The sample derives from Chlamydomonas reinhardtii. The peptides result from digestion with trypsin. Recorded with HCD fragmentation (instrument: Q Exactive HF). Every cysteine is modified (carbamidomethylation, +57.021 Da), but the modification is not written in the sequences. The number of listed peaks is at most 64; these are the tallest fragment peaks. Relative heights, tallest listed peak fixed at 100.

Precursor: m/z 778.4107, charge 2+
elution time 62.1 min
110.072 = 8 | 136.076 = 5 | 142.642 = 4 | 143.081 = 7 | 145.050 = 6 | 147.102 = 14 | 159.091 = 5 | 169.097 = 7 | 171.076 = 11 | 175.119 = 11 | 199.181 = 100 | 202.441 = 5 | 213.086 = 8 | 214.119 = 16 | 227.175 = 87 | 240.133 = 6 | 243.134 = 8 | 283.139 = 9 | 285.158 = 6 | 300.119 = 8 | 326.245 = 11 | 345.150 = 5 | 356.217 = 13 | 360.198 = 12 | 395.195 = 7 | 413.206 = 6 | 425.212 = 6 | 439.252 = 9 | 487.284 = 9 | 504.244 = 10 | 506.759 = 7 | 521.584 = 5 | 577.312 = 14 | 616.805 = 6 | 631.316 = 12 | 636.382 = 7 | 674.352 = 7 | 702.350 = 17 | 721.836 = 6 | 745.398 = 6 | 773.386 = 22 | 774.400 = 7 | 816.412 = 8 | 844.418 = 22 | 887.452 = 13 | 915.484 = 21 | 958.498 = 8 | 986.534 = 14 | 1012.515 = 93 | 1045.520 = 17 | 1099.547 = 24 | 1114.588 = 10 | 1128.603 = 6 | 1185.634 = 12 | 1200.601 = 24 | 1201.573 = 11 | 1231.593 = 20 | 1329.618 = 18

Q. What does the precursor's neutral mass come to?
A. Multiplying (m/z − 1.00728) by 2 gives a neutral mass of 1554.807 Da.

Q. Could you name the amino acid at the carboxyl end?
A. Residue: arginine (R).

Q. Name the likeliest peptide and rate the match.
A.
1. LIETSPAAAAAAEANR (very strong)

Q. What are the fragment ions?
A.
m/z 175.12: y1
m/z 360.20: y3
m/z 631.32: y6
m/z 702.35: y7
m/z 773.39: y8
m/z 844.42: y9
m/z 1012.52: y11
m/z 506.76: y11++
m/z 1099.55: y12
m/z 1200.60: y13
m/z 1329.62: y14
m/z 227.18: b2
m/z 356.22: b3
m/z 439.25: b4-H2O
m/z 199.18: a2
m/z 143.08: AA internal
m/z 169.10: PA internal
m/z 214.12: AAA internal
m/z 240.13: PAA internal
m/z 243.13: IE internal

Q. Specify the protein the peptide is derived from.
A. EF-hand domain-containing protein (CHLRE_16g678350v5, A0A2K3CV82), residues 291 to 306.

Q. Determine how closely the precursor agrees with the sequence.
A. By calculation the m/z is 778.4074, which means an error of +4.3 ppm.

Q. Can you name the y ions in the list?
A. y1, y3, y6, y7, y8, y9, y11, y12, y13 and y14.

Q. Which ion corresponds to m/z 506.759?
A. The identity of the m/z 506.759 peak is y11++: the last 11 residues (PAAAAAAEANR), charge 2+.